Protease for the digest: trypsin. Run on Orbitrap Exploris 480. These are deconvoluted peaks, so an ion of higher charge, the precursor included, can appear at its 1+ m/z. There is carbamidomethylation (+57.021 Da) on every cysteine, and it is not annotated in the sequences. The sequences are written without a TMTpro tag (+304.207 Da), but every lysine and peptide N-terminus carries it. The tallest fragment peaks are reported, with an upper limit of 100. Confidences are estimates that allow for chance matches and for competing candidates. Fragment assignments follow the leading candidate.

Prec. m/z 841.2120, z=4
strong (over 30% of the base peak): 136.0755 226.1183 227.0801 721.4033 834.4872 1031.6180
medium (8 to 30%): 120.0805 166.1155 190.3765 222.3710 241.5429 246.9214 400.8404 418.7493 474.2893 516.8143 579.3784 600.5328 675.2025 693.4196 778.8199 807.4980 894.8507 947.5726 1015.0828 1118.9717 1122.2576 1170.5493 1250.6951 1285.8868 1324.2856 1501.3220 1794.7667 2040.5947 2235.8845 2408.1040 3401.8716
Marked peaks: y2 +QK 579.3784, y3 +N 693.4196, y6 +PQI 1031.6180, b4 721.4033, b5 +L 834.4872, b6 +L 947.5726, b9-H2O 1250.6951, int. PQ 226.1183, immonium F 120.0805, immonium Y 136.0755
Top hit: SITDLLGTYGYAFATINPQPQINQK (90%)
Chemical formula: C141[13C]14H243N33[15N]4O45
Monoisotopic mass: 3360.8215 Da
Precursor error: -0.8 ppm
Observed mass: 3360.819 Da
Order not shown by the fragments: S1-D4, G7-Q19, P20-I22, Q24-K25